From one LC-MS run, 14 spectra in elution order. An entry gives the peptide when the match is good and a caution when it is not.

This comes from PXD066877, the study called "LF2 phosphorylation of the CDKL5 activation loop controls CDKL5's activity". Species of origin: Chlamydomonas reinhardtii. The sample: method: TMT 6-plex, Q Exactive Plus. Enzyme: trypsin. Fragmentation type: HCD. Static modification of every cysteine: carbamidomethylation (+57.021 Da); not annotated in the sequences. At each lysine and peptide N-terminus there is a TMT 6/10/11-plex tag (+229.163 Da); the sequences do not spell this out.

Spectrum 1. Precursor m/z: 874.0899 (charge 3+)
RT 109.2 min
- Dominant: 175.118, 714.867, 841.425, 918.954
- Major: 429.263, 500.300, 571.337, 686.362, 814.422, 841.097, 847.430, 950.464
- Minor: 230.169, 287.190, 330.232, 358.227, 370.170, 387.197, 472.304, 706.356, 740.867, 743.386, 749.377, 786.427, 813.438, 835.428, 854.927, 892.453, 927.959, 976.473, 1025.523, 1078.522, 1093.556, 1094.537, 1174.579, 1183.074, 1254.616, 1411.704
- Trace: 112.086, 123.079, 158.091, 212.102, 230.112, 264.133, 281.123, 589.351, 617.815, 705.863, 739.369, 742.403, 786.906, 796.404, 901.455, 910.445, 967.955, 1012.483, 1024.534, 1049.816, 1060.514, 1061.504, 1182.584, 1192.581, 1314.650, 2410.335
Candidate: GAAAAN[+0.9840]GAPNS[+79.9663]PPRQPGGPPASPDR
Estimated probability: 0.90
Theoretical neutral mass: 2619.2394 Da | Precursor error: +3.2 ppm | Bonds covered: 16 of 24
Matched peaks:
imm. R-NH3: 112.086
y1-NH3: 158.091
y1: 175.118
int PN: 212.102
whole tag: 230.169
y5-H2O²⁺: 264.133
b1: 287.190
a2: 330.232
b2: 358.227
y3-NH3: 370.170
y3: 387.197
b3: 429.263
a4: 472.304
b4: 500.300
b5: 571.337
y12²⁺: 617.815
b6: 686.362
y14-H2O²⁺: 705.863
y14-NH3²⁺: 706.356
y14²⁺: 714.867
y7: 739.369
b7: 743.386
y15-H3PO4²⁺: 749.377
a8: 786.427
b15-H3PO4²⁺: 786.906
b8: 814.422
b16-H3PO4²⁺: 835.428
parent-H3PO4³⁺: 841.425
y17-H3PO4²⁺: 854.927
b18-H3PO4²⁺: 892.453
y19-H3PO4²⁺: 918.954
y10: 950.464
y20-H3PO4²⁺: 976.473
b10: 1025.523
y11-H2O: 1060.514
y11-NH3: 1061.504
y11: 1078.522
b11-H3PO4: 1094.537
b24-H3PO4²⁺: 1174.579
y13-NH3: 1314.650
y14-NH3: 1411.704

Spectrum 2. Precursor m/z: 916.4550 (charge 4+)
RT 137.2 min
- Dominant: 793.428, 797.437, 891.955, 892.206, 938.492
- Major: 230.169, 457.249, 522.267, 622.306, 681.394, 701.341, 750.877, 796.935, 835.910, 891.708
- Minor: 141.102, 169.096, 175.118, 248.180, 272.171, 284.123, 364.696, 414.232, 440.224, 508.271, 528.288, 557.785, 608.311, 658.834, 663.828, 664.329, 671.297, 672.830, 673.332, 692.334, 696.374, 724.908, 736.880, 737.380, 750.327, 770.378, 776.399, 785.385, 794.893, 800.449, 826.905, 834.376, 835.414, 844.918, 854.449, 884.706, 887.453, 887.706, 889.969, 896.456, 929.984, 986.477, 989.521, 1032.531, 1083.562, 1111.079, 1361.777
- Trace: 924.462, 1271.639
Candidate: GS[+79.9663]SREVSEAETGVSTPADGSSPNKPPAAPAGGR picked at isotope +1
Estimated probability: 0.50
Next best: GSS[+79.9663]REVSEAETGVSTPADGSSPNKPPAAPAGGR picked at isotope +1 (prob. 0.45)
Matched peaks (top candidate):
int PA-CO: 141.102
int PA: 169.096
y1: 175.118
whole tag: 230.169
int PAD: 284.123
b5-H3PO4²⁺: 364.696
b6-H3PO4²⁺: 414.232
y5-NH3: 440.224
y5: 457.249
b8-H3PO4²⁺: 522.267
y6: 528.288
b9-H3PO4²⁺: 557.785
b10-H3PO4²⁺: 622.306
b10²⁺: 671.297
b11-H3PO4²⁺: 672.830
b11-H3PO4²⁺ isotope: 673.332
y12²⁺: 681.394
y8: 696.374
b12-H3PO4²⁺: 701.341
y13²⁺: 724.908
b12²⁺: 750.327
b13-H3PO4²⁺: 750.877
y9-NH3: 776.399
y9: 793.428
y15²⁺: 796.935
y15²⁺ isotope: 797.437
b14-H2O²⁺: 834.376
b15-H3PO4²⁺: 844.918
y16²⁺: 854.449
y17²⁺: 889.969
parent-H3PO4⁴⁺: 891.708
parent-H3PO4⁴⁺ isotope: 891.955
parent-H3PO4⁴⁺ 2nd isotope: 892.206
y18-NH3²⁺: 929.984
y18²⁺: 938.492
b18-H3PO4²⁺: 986.477
y20²⁺: 1032.531
y12: 1361.777

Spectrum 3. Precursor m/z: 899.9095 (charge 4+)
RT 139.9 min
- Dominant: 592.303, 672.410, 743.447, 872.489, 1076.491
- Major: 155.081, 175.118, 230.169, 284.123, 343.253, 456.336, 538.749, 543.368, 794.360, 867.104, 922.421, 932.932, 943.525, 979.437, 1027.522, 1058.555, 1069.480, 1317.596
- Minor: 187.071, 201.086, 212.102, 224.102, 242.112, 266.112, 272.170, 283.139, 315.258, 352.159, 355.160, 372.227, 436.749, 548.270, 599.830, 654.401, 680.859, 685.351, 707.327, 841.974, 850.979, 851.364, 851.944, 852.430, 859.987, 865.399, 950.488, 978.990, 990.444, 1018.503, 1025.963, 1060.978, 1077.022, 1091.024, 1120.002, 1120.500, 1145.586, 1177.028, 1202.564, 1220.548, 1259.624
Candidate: LISEAEADSNTSADGS[+79.9663]RHGAPGSPGGASDGGTTTR picked at isotope +1
Estimated probability: 0.95
Theoretical neutral mass: 3594.6023 Da | Bonds covered: 20 of 34
Matched peaks:
int PG: 155.081
y1: 175.118
int AD: 187.071
int EA: 201.086
int PGG: 212.102
int PGS-H2O: 224.102
whole tag: 230.169
int PGS: 242.112
int GAPG: 283.139
a1: 315.258
b1: 343.253
b2: 456.336
y12²⁺: 538.749
b3: 543.368
y6: 592.303
b4-H2O: 654.401
b4: 672.410
y7: 707.327
b5: 743.447
y8: 794.360
y9: 865.399
b6: 872.489
y10: 922.421
y21-H3PO4²⁺: 932.932
b7: 943.525
y11: 979.437
y22-H3PO4²⁺: 990.444
y23-H3PO4²⁺: 1025.963
b8: 1058.555
y24-H3PO4²⁺: 1069.480
y12: 1076.491
b20-H3PO4²⁺: 1091.024
y25-H3PO4²⁺: 1120.002
y25-H3PO4²⁺ isotope: 1120.500
b9: 1145.586
y26-H3PO4²⁺: 1177.028
y14: 1220.548
b10: 1259.624
y15: 1317.596

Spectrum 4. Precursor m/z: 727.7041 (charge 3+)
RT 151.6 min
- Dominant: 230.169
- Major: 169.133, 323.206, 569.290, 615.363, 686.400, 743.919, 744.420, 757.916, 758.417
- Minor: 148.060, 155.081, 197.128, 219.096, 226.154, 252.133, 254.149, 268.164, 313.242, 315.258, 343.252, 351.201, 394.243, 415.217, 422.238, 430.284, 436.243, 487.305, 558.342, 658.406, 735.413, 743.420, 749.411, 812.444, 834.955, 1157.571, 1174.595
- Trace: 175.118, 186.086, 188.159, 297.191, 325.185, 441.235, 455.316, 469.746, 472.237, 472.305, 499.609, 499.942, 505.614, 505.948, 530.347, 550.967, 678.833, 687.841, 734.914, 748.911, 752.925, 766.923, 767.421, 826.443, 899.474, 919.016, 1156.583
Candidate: LSGAGAGS[+79.9663]SGSNKPGPVAE
Estimated probability: 0.50
Next best: LSGAGAGSSGS[+79.9663]NKPGPVAE (prob. 0.25); LSGAGAGSS[+79.9663]GSNKPGPVAE (prob. 0.20)
Matched peaks (top candidate):
y1: 148.060
int GAG: 186.086
y2: 219.096
whole tag: 230.169
int PGP: 252.133
int GPV: 254.149
int PVA: 268.164
a1: 315.258
int GPVA: 325.185
b1: 343.252
int PGPV: 351.201
y4: 415.217
int PGPVA: 422.238
b2: 430.284
y5: 472.237
b3: 487.305
a4: 530.347
b4: 558.342
y6: 569.290
b5: 615.363
a6: 658.406
b6: 686.400
b7: 743.420
b13-H3PO4²⁺: 757.916
b13-H3PO4²⁺ isotope: 758.417
b8-H3PO4: 812.444
b15-H3PO4²⁺: 834.955
b9-H3PO4: 899.474
b12-H3PO4: 1157.571

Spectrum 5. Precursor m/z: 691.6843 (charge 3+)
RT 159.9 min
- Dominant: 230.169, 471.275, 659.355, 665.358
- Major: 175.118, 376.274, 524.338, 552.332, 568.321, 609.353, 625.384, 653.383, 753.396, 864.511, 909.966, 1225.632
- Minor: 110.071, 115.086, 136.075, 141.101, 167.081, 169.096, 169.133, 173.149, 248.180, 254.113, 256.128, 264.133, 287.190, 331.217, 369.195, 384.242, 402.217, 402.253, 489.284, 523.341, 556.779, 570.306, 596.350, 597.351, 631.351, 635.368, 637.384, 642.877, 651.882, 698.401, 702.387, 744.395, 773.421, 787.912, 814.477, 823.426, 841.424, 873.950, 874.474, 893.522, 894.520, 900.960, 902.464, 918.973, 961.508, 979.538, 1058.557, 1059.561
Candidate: GPPATPPS[+79.9663]PSTAAAANSLR picked at isotope +1
Estimated probability: 0.98
Theoretical neutral mass: 2071.0302 Da | Bonds covered: 12 of 18
Matched peaks:
y1: 175.118
whole tag: 230.169
b1: 287.190
b2: 384.242
y4: 489.284
a4: 524.338
b4: 552.332
a5: 625.384
y6: 631.351
b5-H2O: 635.368
b5: 653.383
y7: 702.387
y8: 773.421
y9: 874.474
y10: 961.508
y11: 1058.557
y11 isotope: 1059.561

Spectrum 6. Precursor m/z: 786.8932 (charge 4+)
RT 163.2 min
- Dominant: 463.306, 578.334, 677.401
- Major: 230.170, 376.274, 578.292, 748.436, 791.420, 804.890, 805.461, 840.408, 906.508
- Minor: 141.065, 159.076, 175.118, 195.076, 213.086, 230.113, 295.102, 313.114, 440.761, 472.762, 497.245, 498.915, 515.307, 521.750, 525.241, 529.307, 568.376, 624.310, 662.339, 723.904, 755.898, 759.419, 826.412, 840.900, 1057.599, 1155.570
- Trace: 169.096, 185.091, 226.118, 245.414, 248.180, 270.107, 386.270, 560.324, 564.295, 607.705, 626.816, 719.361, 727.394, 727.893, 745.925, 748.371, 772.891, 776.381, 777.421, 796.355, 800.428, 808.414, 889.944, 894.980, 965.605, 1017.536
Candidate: RLS[+79.9663]TM[+15.9949]QLPAGGGGGAVGDGTETGAVDSK picked at isotope +1
Estimated probability: 0.75
Next best: RLST[+79.9663]M[+15.9949]QLPAGGGGGAVGDGTETGAVDSK picked at isotope +1 (prob. 0.20)
Matched peaks (top candidate):
int GT-H2O: 141.065
int GT: 159.076
int PA: 169.096
int PAG: 226.118
int TGA: 230.113
whole tag: 230.170
y1: 376.274
b1: 386.270
y2: 463.306
b6-H3PO4²⁺: 472.762
b6²⁺: 521.750
b7-H3PO4²⁺: 529.307
y3-H2O: 560.324
b3-H3PO4: 568.376
b7²⁺: 578.292
y3: 578.334
b8²⁺: 626.816
b9²⁺: 662.339
y4: 677.401
b11²⁺: 719.361
b13-H3PO4²⁺: 727.394
b13-H3PO4²⁺ isotope: 727.893
y5: 748.436
b14-H3PO4²⁺: 755.898
b13²⁺: 776.381
b15-H3PO4²⁺: 791.420
b14²⁺: 804.890
y6: 805.461
b15²⁺: 840.408
b16²⁺: 889.944
y7: 906.508
y8-H2O: 1017.536
b7-H3PO4: 1057.599
b7: 1155.570

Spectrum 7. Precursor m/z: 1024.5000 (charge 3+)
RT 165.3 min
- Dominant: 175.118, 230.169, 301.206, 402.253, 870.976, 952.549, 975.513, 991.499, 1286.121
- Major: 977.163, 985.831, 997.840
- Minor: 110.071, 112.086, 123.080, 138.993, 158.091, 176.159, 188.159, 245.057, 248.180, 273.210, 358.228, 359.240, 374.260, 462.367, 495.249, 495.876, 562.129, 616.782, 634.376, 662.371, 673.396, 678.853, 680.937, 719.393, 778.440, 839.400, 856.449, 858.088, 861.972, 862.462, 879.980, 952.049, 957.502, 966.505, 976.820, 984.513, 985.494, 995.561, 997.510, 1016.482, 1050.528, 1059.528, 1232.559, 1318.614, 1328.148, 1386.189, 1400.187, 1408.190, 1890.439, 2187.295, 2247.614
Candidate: ATPYGHCTDGQGGYVARPLS[+79.9663]GSAVALR picked at isotope +1
Estimated probability: 0.90
Theoretical neutral mass: 3069.4695 Da | Bonds covered: 11 of 26 | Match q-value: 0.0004
Matched peaks:
imm. H: 110.071
imm. R-NH3: 112.086
y1-NH3: 158.091
y1: 175.118
whole tag: 230.169
a1: 273.210
b1: 301.206
y3: 359.240
a2: 374.260
b2: 402.253
b9²⁺: 616.782
a4: 634.376
b4: 662.371
y7: 673.396
b5: 719.393
y16-H3PO4²⁺: 778.440
b6: 856.449
y18-H3PO4²⁺: 870.976
y10-H3PO4: 952.549
parent-H3PO4³⁺: 991.499
b7: 1016.482
y10: 1050.528
b9: 1232.559
y25-H3PO4²⁺: 1286.121

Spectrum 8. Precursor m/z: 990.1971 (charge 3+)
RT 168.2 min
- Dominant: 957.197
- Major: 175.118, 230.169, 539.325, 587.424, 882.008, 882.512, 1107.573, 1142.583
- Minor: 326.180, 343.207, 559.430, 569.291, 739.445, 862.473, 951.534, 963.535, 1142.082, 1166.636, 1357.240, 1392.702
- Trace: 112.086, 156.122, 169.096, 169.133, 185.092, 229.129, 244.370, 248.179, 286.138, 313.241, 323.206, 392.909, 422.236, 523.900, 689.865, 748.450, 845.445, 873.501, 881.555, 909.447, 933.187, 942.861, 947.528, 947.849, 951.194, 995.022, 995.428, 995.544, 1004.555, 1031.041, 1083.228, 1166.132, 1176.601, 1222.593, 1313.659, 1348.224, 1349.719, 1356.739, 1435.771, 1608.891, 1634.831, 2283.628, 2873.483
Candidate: KPGS[+79.9663]APTRLEGLDGTSPPEPVPAR picked at isotope +1
Estimated probability: 0.85
Theoretical neutral mass: 2966.5632 Da | Bonds covered: 10 of 23 | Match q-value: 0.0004
Matched peaks:
imm. R-NH3: 112.086
int AP: 169.096
y1: 175.118
int SP: 185.092
y2-NH3: 229.129
whole tag: 230.169
int GLD: 286.138
y3-NH3: 326.180
y3: 343.207
y5: 539.325
a1: 559.430
b1: 587.424
b10-H3PO4²⁺: 739.445
y8-NH3: 845.445
y8: 862.473
b5-H3PO4: 881.555
b13-H3PO4²⁺: 882.008
b13-H3PO4²⁺ isotope: 882.512
parent-H3PO4³⁺: 957.197
y19²⁺: 995.022
b16-H3PO4²⁺: 1004.555
y11: 1107.573
b18-NH3²⁺: 1142.082
b18-NH3²⁺ isotope: 1142.583
b19-H3PO4²⁺: 1166.132
b19-H3PO4²⁺ isotope: 1166.636
y12: 1222.593
b23-H3PO4²⁺: 1348.224
y14: 1392.702
y16: 1634.831

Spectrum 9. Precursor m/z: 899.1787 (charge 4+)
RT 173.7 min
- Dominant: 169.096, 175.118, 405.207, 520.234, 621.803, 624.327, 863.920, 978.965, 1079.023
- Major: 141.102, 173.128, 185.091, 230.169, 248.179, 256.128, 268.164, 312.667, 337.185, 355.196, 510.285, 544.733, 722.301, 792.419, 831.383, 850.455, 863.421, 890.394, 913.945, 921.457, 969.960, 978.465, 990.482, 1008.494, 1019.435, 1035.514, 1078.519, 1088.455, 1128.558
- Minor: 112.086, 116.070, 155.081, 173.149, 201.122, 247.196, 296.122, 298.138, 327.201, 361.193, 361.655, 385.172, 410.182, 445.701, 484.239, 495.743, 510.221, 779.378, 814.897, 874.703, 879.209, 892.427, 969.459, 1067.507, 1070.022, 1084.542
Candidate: M[+15.9949]QS[+79.9663]NPAESPAVSIETPASLDSAPRPVDDTER picked at isotope +1
Estimated probability: 0.65
Next best: M[+15.9949]QSNPAES[+79.9663]PAVSIETPASLDSAPRPVDDTER picked at isotope +1 (prob. 0.20)
Matched peaks (top candidate):
imm. R-NH3: 112.086
y1: 175.118
whole tag: 230.169
int SPA: 256.128
int PAV: 268.164
int PAE: 298.138
int SPAV: 355.196
int PAES: 385.172
y3: 405.207
int PASLD: 484.239
y4: 520.234
y11²⁺: 621.803
b4-CH4SO: 722.301
y14²⁺: 779.378
y15²⁺: 814.897
y7: 831.383
y16²⁺: 863.421
y16²⁺ isotope: 863.920
b6-CH4SO: 890.394
y17²⁺: 913.945
y8-H2O: 969.459
y18-NH3²⁺: 969.960
y18²⁺: 978.465
y18²⁺ isotope: 978.965
b7-CH4SO: 1019.435
y9-NH3: 1067.507
y20-NH3²⁺: 1070.022
y20²⁺: 1078.519
y20²⁺ isotope: 1079.023
y9: 1084.542

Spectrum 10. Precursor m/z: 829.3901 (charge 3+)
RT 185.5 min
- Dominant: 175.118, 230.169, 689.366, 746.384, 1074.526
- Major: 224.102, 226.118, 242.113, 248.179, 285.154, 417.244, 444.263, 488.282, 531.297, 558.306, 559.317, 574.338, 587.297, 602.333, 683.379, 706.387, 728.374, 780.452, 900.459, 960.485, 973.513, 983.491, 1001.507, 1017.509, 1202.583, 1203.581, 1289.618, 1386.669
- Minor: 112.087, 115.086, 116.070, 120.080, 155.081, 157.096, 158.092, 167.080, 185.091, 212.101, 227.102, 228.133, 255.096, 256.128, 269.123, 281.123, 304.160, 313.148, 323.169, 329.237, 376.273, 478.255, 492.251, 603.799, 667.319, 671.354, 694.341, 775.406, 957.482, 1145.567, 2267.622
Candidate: VDSASGPGTPSGAGGGGAS[+79.9663]FAALER picked at isotope +1
Estimated probability: 0.99
Theoretical neutral mass: 2484.1485 Da | Bonds covered: 14 of 24
Matched peaks:
imm. R-NH3: 112.087
imm. F: 120.080
int GP: 155.081
int PS-CO: 157.096
y1-NH3: 158.092
int PS-H2O: 167.080
y1: 175.118
int PS: 185.091
int GPG: 212.101
int SGP-H2O: 224.102
whole tag: 230.169
int SGP: 242.113
int PGT: 256.128
y2: 304.160
int ASGP: 313.148
b1: 329.237
y3: 417.244
b2: 444.263
y4: 488.282
b3: 531.297
y5: 559.317
a4: 574.338
b4: 602.333
b5-H2O: 671.354
b5: 689.366
y6: 706.387
b6-H2O: 728.374
b6: 746.384
y7-H3PO4: 775.406
b8: 900.459
y10-H3PO4: 960.485
a9: 973.513
b9-H2O: 983.491
b9: 1001.507
y11-H3PO4: 1017.509
y12-H3PO4: 1074.526
y13-H3PO4: 1145.567
y14-H3PO4: 1202.583
y14-H3PO4 isotope: 1203.581
y15-H3PO4: 1289.618
y16-H3PO4: 1386.669

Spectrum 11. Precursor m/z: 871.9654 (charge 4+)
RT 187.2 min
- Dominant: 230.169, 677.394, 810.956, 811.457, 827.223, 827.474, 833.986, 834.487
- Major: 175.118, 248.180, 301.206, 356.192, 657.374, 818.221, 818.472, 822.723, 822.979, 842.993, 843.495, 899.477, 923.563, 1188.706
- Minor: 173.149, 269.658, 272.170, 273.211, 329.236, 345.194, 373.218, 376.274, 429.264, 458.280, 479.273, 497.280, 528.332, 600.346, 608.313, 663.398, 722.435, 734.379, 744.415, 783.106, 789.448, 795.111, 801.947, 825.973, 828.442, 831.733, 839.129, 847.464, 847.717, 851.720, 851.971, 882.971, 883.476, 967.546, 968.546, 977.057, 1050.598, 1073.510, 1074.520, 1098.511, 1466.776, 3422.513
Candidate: AQVEGGGAPKPST[+79.9663]PPAGRPVS[+79.9663]PLLQVPTR picked at isotope +2
Estimated probability: 0.75
Next best: AQVEGGGAPKPS[+79.9663]TPPAGRPVS[+79.9663]PLLQVPTR picked at isotope +2 (prob. 0.15)
Matched peaks (top candidate):
y1: 175.118
whole tag: 230.169
a1: 273.211
b1: 301.206
y3-NH3: 356.192
y3: 373.218
b2: 429.264
int PPAGR: 479.273
b3: 528.332
y5: 600.346
b4: 657.374
b10²⁺: 677.394
b13-H3PO4²⁺: 810.956
b13-H3PO4²⁺ isotope: 811.457
b7: 828.442
y16-H3PO4²⁺: 833.986
y16-H3PO4²⁺ isotope: 834.487
y16²⁺: 882.971
y16²⁺ isotope: 883.476
b8: 899.477
y8: 923.563
y11-H3PO4: 1188.706

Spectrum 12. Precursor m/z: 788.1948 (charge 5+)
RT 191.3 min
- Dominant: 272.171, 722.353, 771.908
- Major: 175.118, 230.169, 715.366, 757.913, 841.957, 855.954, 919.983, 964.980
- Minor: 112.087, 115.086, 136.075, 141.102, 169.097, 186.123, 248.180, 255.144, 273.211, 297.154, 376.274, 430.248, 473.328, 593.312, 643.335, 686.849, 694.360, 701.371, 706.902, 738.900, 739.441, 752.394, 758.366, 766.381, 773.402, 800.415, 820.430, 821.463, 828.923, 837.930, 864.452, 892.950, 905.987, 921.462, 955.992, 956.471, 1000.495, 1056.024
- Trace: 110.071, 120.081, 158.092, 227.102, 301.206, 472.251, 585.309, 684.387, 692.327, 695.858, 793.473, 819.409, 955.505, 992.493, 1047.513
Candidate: AEYEPPPRPYLPAQASGGAGNLSYLSRPQS[+79.9663]AEPR picked at isotope +1
Estimated probability: 0.85
Next best: AEYEPPPRPYLPAQASGGAGNLSYLS[+79.9663]RPQSAEPR picked at isotope +1 (prob. 0.15)
Theoretical neutral mass: 3934.9206 Da | Bonds covered: 16 of 33
Matched peaks (top candidate):
imm. R-NH3: 112.087
imm. Y: 136.075
int PA-CO: 141.102
y1-NH3: 158.092
int PA: 169.097
y1: 175.118
int EP: 227.102
whole tag: 230.169
y2-NH3: 255.144
y2: 272.171
a1: 273.211
int PAQ: 297.154
b1: 301.206
b2: 430.248
y4: 472.251
b8²⁺: 585.309
b3: 593.312
y11-H3PO4²⁺: 643.335
y12-H3PO4²⁺: 686.849
y11²⁺: 692.327
a4: 694.360
b10²⁺: 715.366
b4: 722.353
y7-H3PO4: 766.381
b11²⁺: 771.908
y14-H3PO4²⁺: 800.415
b5: 819.409
b12²⁺: 820.430
y15-H3PO4²⁺: 828.923
b13²⁺: 855.954
y17-H3PO4²⁺: 892.950
b14²⁺: 919.983
y18-H3PO4²⁺: 921.462
b15²⁺: 955.505
y19-H3PO4²⁺: 964.980
y20-H3PO4²⁺: 1000.495

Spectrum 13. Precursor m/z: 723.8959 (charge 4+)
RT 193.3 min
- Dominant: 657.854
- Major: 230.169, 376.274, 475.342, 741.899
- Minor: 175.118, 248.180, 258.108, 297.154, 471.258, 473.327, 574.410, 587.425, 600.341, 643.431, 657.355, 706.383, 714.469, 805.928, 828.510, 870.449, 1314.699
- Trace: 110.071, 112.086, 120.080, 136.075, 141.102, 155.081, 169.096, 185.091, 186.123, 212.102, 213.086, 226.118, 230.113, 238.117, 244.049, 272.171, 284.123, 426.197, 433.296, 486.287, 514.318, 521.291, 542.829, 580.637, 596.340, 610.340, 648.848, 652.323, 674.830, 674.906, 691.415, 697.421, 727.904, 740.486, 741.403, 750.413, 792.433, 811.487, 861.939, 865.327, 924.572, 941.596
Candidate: KPAGTGGGDDPAQELLNAS[+79.9663]VVK picked at isotope +1
Estimated probability: 0.99
Theoretical neutral mass: 2890.5410 Da | Bonds covered: 13 of 21 | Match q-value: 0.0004
Matched peaks:
int PA-CO: 141.102
int PA: 169.096
int DP-CO: 185.091
int AGT-H2O: 212.102
int DP: 213.086
int PAG: 226.118
int AGT: 230.113
whole tag: 230.169
int QE: 258.108
int DPA: 284.123
int PAQ: 297.154
y1: 376.274
int PAQE: 426.197
y2: 475.342
b7²⁺: 514.318
b8²⁺: 542.829
y3: 574.410
b1: 587.425
b9²⁺: 600.341
y4-H3PO4: 643.431
b10-H2O²⁺: 648.848
b10²⁺: 657.854
b11²⁺: 706.383
y5-H3PO4: 714.469
y4: 741.403
b12²⁺: 741.899
b13²⁺: 805.928
y6-H3PO4: 828.510
b14-NH3²⁺: 861.939
b14²⁺: 870.449
y7-H3PO4: 941.596
b10: 1314.699

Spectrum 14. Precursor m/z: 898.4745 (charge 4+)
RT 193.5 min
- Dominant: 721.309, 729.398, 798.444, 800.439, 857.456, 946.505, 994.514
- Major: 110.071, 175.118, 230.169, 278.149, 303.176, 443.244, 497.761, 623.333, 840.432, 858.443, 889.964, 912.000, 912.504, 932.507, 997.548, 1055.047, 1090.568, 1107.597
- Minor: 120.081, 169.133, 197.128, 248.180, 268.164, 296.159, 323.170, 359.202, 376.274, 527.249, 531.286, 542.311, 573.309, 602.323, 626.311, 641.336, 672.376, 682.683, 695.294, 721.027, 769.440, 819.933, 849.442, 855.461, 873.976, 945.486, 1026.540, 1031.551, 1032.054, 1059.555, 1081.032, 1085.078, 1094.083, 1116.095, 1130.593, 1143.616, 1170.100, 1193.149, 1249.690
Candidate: GPASVGALDAGELRDAS[+79.9663]LPPTVVLHQGVAQAGAR picked at isotope +1
Estimated probability: 0.99
Theoretical neutral mass: 3588.8616 Da | Bonds covered: 12 of 33
Matched peaks:
imm. H: 110.071
y1: 175.118
whole tag: 230.169
int PPT-H2O: 278.149
int PPT: 296.159
y3: 303.176
y10²⁺: 497.761
b4: 542.311
y6: 573.309
y7: 672.376
y8: 729.398
b7: 769.440
b15²⁺: 819.933
y9-NH3: 840.432
y9: 857.456
b17-H3PO4²⁺: 889.964
b18-H3PO4²⁺: 946.505
y10: 994.514
b9: 997.548
y11-NH3: 1090.568
b21-H3PO4²⁺: 1094.083
y11: 1107.597
b22-H3PO4²⁺: 1143.616
b23-H3PO4²⁺: 1193.149
b24-H3PO4²⁺: 1249.690